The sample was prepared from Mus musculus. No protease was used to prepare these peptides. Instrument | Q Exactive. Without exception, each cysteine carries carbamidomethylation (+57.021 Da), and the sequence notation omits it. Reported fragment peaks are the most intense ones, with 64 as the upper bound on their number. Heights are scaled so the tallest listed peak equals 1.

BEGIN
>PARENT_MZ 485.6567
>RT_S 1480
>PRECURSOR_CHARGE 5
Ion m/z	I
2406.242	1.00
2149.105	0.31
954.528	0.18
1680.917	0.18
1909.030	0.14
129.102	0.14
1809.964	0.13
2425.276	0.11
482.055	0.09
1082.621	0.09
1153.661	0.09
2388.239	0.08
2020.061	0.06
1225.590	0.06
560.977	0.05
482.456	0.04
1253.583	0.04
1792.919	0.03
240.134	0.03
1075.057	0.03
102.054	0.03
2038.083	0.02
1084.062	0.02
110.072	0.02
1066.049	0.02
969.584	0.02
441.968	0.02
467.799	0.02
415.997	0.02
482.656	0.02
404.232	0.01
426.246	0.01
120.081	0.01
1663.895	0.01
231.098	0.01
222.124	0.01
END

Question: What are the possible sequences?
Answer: EKEEVEFRSHAKFAGPRPRGP, firm, 99%

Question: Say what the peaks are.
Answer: 2149.105 -> y19-H2O+, 954.528 -> y9+, 1680.917 -> y15+, 1909.030 -> y17+, 1809.964 -> y16+, 482.055 -> precursor-H2O^5, 1082.621 -> y10+, 1153.661 -> y11+, 2020.061 -> y18-H2O+, 560.977 -> y15+++, 1253.583 -> b10-H2O+, 240.134 -> b2-H2O+, 1075.057 -> y19-H2O++, 102.054 -> a1+, 2038.083 -> y18+, 1084.062 -> y19++, 110.072 -> immonium H, 404.232 -> y8++, 426.246 -> y4+, 120.081 -> immonium F, 1663.895 -> y15-NH3+

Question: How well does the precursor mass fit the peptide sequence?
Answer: Calculated m/z: 485.6564; error: +0.5 ppm.

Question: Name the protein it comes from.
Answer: Gastric inhibitory polypeptide (Gip, P48756), residues 22 to 42.

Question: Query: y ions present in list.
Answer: y4, y8, y9, y10, y11, y15, y16, y17, y18 and y19.

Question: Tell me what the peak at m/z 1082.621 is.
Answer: At m/z 1082.621: y10+, corresponding to the last 10 residues (KFAGPRPRGP), charge 1+.